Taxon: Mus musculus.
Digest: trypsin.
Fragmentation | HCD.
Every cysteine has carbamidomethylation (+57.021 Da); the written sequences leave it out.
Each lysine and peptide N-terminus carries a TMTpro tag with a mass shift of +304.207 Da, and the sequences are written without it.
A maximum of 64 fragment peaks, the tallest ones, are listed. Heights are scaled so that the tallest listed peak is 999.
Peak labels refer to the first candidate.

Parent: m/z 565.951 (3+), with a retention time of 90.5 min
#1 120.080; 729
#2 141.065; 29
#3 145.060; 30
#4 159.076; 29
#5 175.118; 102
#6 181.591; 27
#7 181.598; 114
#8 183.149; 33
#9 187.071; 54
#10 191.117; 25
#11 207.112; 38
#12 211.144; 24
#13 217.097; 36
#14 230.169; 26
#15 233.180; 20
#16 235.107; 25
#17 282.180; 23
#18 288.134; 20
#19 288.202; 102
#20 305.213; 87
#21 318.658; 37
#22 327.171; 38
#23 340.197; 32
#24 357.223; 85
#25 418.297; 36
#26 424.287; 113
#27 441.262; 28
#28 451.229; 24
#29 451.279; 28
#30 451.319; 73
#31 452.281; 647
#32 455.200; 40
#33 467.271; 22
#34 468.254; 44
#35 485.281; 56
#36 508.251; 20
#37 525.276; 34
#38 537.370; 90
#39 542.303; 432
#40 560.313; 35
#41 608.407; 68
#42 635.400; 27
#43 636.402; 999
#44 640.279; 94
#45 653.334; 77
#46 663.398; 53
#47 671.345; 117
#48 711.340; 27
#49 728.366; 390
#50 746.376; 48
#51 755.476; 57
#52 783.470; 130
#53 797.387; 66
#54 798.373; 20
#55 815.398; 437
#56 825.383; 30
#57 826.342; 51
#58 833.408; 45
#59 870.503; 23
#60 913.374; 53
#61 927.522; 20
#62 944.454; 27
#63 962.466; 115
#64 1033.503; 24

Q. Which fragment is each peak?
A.
175.118 y1 +R
288.202 y2 +L
455.200 y3 +S[Phospho]
640.279 y5 +GQ
826.342 y7 +GE
913.374 y8 +S
452.281 b1 +F
636.402 b3 +IA
783.470 b4 +F
870.503 b5 +S
927.522 b6 +G
357.223 y3-H3PO4
485.281 y4-H3PO4
542.303 y5-H3PO4
671.345 y6-H3PO4
728.366 y7-H3PO4
815.398 y8-H3PO4
962.466 y9-H3PO4
1033.503 y10-H3PO4
424.287 a1
537.370 a2
608.407 a3
755.476 a4
145.060 int(SG)
159.076 int(GE-CO)
187.071 int(GE)
207.112 int(FS-CO)
217.097 int(FS-H2O)
235.107 int(FS)
120.080 immonium F
305.213 tag ion

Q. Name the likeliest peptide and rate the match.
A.
#1 FIAFSGEGQS[Phospho]LR, firm, 99%